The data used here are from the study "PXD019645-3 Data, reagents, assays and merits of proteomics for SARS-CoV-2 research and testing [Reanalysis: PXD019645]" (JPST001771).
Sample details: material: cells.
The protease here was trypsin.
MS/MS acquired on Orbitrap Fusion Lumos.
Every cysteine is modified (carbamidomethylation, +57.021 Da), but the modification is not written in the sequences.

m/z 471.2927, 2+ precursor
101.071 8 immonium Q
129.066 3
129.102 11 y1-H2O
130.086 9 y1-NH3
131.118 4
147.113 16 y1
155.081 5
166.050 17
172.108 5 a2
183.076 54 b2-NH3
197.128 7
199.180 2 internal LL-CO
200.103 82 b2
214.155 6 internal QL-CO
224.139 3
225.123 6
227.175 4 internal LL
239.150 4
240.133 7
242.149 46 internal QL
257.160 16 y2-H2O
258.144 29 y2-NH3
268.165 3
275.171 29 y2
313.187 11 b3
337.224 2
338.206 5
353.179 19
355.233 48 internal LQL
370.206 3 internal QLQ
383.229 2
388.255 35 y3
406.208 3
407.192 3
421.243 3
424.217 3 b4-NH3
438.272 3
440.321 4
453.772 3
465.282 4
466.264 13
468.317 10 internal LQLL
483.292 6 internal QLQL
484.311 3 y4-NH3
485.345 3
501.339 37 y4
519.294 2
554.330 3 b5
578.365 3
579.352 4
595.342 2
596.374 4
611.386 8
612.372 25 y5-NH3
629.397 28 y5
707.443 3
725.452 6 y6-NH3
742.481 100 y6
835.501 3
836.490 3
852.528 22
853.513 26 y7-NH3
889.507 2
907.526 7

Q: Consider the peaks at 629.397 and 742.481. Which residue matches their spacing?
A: Gap 113.084: leucine or isoleucine (L/I), residue mass 113.084.

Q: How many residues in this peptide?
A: Residue count: 8.

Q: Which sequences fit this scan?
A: AQLQLLQK, probability 99%

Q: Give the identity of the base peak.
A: m/z 742.481 is y6: the last 6 residues (LQLLQK), charge 1+.